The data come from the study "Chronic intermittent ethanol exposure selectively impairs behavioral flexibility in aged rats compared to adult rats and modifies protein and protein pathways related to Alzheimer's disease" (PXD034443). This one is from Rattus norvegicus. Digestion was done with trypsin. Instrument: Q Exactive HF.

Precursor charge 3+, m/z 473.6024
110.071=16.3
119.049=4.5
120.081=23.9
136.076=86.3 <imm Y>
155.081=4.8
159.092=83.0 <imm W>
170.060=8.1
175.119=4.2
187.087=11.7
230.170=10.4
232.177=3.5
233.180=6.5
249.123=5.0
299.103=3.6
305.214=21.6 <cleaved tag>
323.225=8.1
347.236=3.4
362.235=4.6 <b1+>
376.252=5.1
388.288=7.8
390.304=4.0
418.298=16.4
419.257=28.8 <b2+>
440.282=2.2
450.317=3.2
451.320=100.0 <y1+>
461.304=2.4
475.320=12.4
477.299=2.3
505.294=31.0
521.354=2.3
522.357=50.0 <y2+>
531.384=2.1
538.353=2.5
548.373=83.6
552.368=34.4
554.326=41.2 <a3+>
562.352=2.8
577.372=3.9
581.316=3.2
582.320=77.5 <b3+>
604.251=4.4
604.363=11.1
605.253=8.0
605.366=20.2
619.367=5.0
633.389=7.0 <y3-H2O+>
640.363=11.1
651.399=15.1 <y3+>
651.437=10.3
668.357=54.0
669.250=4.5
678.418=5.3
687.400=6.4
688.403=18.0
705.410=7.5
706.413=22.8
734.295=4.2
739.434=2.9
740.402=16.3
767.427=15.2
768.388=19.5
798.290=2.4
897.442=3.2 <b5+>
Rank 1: (tmtpro)-GGYWEAK(tmtpro) (firm, 99%)
PTMs: a TMTpro tag on the N-terminus and a TMTpro tag on K7
Theoretical neutral mass: 1417.7851 Da
Precursor error: +0.2 ppm
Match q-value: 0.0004
From protein: Oxysterol-binding protein (Osbp2, D3ZHG4)
Location: 929-935
Precursor neutral mass: 1417.785 Da
Residues the ladder does not order: none